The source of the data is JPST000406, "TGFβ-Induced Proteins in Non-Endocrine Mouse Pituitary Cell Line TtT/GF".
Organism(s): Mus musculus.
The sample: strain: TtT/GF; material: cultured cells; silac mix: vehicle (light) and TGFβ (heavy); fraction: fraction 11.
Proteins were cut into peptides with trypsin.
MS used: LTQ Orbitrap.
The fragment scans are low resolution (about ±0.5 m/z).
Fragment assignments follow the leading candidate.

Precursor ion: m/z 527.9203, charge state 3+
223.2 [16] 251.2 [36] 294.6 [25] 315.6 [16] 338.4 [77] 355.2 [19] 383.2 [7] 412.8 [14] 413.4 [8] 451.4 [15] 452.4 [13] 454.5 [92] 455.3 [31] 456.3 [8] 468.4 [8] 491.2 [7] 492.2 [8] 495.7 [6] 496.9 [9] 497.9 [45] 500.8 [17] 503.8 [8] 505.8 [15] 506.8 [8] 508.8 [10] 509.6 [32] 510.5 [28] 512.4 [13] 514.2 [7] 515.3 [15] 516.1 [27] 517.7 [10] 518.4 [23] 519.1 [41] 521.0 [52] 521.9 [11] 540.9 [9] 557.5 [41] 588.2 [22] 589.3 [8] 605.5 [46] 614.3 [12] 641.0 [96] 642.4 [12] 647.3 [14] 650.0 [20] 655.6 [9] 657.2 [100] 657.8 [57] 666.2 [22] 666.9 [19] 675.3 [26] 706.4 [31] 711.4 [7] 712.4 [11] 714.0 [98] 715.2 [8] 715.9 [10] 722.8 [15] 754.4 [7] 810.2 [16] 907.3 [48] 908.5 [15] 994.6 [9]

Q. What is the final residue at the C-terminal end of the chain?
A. It is lysine (K).

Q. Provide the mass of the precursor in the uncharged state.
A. Multiplying (m/z − 1.00728) by 3 gives a neutral mass of 1580.739 Da.

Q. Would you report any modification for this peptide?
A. Yes, report a heavy SILAC label on K13.

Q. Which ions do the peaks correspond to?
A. 641.0 (b11-H2O^2); 454.5 (y7^2); 338.4 (b6^2); 605.5 (b10-H2O^2); 497.9 (y8^2); 251.2 (b2); 706.4 (b12-H2O^2); 675.3 (b6); 294.6 (b5^2); 666.2 (y11^2); 588.2 (b5); 650.0 (b11^2); 355.2 (y3); 223.2 (a2); 722.8 (y12^2); 647.3 (y5); 614.3 (b10^2); 540.9 (b9-H2O^2); 468.4 (b8^2); 589.3 (b5 iso1); 754.4 (b7-H2O)

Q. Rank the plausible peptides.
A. HLAEHSPYYEAMK[+6.0201]
ID confidence: near certain, 99%
Other contenders: nothing close

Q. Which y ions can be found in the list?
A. y3, y5, y7, y8, y11 and y12.